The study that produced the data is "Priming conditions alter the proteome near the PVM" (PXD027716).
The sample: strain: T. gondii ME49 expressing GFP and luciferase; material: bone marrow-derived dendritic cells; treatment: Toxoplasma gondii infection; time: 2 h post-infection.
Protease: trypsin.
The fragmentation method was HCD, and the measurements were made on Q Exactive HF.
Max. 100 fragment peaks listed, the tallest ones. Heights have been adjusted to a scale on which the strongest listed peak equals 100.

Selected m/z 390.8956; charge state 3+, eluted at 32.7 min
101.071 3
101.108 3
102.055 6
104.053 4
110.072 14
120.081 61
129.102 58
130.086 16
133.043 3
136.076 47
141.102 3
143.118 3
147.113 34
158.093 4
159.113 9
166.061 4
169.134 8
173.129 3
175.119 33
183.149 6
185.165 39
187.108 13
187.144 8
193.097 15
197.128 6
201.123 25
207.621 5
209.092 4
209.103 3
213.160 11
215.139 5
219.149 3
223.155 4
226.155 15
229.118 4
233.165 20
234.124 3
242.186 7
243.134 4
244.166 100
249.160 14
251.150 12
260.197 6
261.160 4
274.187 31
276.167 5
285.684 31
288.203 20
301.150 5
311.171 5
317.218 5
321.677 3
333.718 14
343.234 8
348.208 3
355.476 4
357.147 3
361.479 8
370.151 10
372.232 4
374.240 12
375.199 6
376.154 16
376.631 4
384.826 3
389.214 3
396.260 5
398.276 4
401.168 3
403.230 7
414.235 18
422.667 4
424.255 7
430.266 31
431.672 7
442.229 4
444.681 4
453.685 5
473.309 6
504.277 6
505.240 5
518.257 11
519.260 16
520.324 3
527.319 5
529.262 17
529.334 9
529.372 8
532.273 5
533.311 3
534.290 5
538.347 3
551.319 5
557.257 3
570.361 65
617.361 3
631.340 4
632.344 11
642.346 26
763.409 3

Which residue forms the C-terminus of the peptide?
Lysine, i.e. K.

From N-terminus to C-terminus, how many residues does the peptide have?
Residues: 11.

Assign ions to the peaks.
101.108 imm K; 129.102 y1-H2O; 130.086 y1-NH3; 141.102 b3-H2O 2+; 147.113 y1; 207.621 b4 2+; 226.155 y2-H2O; 242.186 b2; 244.166 y2; 301.150 int. KGD; 321.677 b6 2+; 343.234 y3; 401.168 int. GDID; 414.235 b4; 430.266 y4; 504.277 b10-NH3 2+; 527.319 b5; 529.334 y5; 642.346 b6

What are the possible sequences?
IKGDIDVSVPK (very strong)
Probably mixed in: VLPVGGIK/2 at m/z 391.76, with 213.160 b2; 260.197 y2; 317.218 y3; 374.240 y4; 473.309 y5; 570.361 y6